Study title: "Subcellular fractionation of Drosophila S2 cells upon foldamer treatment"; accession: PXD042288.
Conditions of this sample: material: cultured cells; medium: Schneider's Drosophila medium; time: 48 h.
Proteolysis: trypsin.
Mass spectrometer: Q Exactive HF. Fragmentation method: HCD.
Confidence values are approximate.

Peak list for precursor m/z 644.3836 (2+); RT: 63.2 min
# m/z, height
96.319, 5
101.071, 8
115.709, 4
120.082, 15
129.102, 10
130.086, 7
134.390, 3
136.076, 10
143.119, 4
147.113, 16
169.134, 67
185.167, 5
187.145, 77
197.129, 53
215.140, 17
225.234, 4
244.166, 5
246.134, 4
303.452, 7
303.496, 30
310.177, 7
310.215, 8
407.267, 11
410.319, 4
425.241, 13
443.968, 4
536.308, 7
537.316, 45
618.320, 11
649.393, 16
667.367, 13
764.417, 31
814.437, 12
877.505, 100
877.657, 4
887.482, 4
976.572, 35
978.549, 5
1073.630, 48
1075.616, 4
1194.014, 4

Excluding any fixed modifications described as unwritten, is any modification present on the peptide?
Negative.

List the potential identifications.
TLPVIDLEFLK
Estimated probability: 0.99

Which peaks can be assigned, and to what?
120.082,immonium F
129.102,y1-H2O
130.086,y1-NH3
147.113,y1
187.145,a2
197.129,b2-H2O
215.140,b2
310.215,LPV internal
407.267,y3
425.241,PVID internal
536.308,y4
537.316,y9++
649.393,y5
667.367,PVIDLE internal
764.417,y6
877.505,y7
976.572,y8
1073.630,y9

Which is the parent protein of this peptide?
tRNA (adenine(58)-N(1))-methyltransferase catalytic subunit TRMT61A (Trmt61, Q9VBH7), residues 254 to 264.

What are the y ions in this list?
y1, y3, y4, y5, y6, y7, y8 and y9.

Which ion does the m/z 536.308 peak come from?
m/z 536.308 is labelled y4, which refers to the last 4 residues (EFLK), charge 1+.